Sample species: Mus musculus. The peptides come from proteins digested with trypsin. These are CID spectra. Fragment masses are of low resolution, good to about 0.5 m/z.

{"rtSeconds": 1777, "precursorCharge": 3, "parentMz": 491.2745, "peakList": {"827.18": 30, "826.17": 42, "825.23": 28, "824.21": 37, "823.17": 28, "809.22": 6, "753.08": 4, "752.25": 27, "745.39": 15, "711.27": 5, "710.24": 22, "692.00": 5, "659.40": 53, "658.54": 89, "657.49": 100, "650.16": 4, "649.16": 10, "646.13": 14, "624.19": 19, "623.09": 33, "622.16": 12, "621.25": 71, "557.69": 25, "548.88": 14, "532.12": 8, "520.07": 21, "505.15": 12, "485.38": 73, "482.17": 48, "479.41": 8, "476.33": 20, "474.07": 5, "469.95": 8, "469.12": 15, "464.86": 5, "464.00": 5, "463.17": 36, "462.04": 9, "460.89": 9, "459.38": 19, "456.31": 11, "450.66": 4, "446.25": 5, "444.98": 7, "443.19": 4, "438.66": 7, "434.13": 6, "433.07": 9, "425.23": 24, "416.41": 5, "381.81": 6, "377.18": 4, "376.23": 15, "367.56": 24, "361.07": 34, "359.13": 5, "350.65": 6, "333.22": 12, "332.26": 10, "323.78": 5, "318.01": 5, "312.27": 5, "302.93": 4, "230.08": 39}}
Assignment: (+229.16)-RYNVSC(+57.02)SK(+229.16)
Match confidence: 0.99
Chemical formula: C57[13C]8H108N16[15N]2O18S | Theoretical neutral mass: 1470.8019 Da | Precursor mass error: -0.1 ppm | Backbone bonds with an ion: 6 of 7 | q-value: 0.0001 | Observed mass: 1470.802 Da | Order taken from the database: R1-Y2
Labelled peaks:
mz,ion
312.27,y3(2+)
332.26,b3(2+)
359.13,y1-NH3
376.23,y1
377.18,y1+i
381.81,b4(2+)
425.23,b5(2+)
446.25,y2-NH3
462.04,y6(2+)
463.17,y2
464.00,y2+i
485.38,precursor-H2O(3+)
505.15,b6(2+)
532.12,b2-NH3
548.88,b7(2+)
623.09,y3
710.24,y4
711.27,y4+i
809.22,y5